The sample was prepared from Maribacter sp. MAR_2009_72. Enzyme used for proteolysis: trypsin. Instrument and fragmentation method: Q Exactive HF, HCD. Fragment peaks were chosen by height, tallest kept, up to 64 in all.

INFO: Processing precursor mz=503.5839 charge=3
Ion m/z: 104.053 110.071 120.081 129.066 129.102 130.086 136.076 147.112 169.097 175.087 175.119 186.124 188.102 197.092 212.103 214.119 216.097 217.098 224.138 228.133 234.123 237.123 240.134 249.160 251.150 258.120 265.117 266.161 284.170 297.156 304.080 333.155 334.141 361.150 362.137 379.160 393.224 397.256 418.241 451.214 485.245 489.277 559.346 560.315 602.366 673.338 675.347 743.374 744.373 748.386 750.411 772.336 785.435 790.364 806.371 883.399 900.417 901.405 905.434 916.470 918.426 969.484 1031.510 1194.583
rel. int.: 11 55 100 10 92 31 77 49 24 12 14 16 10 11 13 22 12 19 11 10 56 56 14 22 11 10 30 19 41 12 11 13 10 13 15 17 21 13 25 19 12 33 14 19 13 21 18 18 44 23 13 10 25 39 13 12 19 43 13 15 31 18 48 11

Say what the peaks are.
110.071 (imm H); 129.102 (y(1)-H2O); 130.086 (y(1)-NH3); 136.076 (imm Y); 147.112 (y(1)); 186.124 (a(2)); 197.092 (b(2)-NH3); 214.119 (b(2)); 266.161 (y(2)-H2O); 284.170 (y(2)); 297.156 (b(3)-H2O); 361.150 (int(NTY-H2O)); 379.160 (int(NTY)); 397.256 (y(3)); 451.214 (y(7)-NH3(2+)); 560.315 (y(4)); 675.347 (y(5)); 790.364 (y(6)); 900.417 (y(7)-H2O); 901.405 (y(7)-NH3); 918.426 (y(7)); 1031.510 (y(8)); 1194.583 (y(9))

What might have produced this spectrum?
VNTYLQDDYLHK [99%]

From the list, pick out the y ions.
y1, y2, y3, y4, y5, y6, y7, y8 and y9.